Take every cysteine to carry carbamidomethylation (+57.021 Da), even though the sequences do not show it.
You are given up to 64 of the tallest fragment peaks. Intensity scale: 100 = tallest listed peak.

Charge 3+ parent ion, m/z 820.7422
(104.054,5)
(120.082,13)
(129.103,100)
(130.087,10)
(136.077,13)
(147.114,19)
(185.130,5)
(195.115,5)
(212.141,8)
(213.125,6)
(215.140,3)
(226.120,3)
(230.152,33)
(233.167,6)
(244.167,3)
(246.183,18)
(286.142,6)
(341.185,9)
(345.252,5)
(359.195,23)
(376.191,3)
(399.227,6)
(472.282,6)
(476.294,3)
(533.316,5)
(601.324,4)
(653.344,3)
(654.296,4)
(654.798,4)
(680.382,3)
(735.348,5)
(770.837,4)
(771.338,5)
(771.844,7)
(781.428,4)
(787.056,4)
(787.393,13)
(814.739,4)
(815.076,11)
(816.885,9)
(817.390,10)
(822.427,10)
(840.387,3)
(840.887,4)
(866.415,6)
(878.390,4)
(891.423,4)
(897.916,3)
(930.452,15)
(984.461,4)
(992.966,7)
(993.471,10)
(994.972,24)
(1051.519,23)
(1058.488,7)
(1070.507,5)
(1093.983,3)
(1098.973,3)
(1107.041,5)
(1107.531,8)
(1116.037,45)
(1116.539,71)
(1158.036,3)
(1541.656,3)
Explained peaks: 147.114: y1, 246.183: y2, 345.252: y3, 476.294: y4, 533.316: y5, 680.382: y6, 781.428: y7, 1070.507: y9, 735.348: y12 2+, 816.885: y13 2+, 866.415: y14 2+, 930.452: y15 2+, 994.972: y16 2+, 1051.519: y17 2+, 1116.037: y18 2+, 787.056: y19 3+, 230.152: b2, 359.195: b3, 472.282: b4, 601.324: b5, 840.387: b13 2+, 992.966: b16 2+, 1058.488: b17 2+, 129.103: y1-H2O, 130.087: y1-NH3, 1107.041: y18-H2O 2+, 1107.531: y18-NH3 2+, 212.141: b2-H2O, 213.125: b2-NH3, 341.185: b3-H2O, 984.461: b16-NH3 2+, 814.739: parent-H2O 3+, 104.054: immonium M, 120.082: immonium F, 136.077: immonium Y, 815.076: parent-H2O 3+ 13C, 817.390: y13 2+ 13C, 840.887: b13 2+ 13C, 993.471: b16 2+ 13C, 1116.539: y18 2+ 13C
Ranked matches:
1. TKEIEQVYRQDCETFGMVVK (very high, 99%)
Formula: C106H170N28O35S2 | Monoisotopic mass: 2459.1825 Da | Intensity explained: 83% | Bond coverage: 16 of 19 | Order not shown by the fragments: R9-D11, C12-E13

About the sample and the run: Sample organism: Homo sapiens. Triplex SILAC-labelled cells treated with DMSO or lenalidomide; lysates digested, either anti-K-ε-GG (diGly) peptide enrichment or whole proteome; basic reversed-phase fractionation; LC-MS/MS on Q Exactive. Conditions of this sample: extract: whole proteome; method: triplex SILAC (light/medium/heavy), basic reversed-phase fractionation, Q Exactive; silac mix: light lenalidomide 1 uM, medium lenalidomide 10 uM, heavy DMSO; fraction: 03. The enzyme used for digestion was trypsin. Fragmentation was carried out by HCD.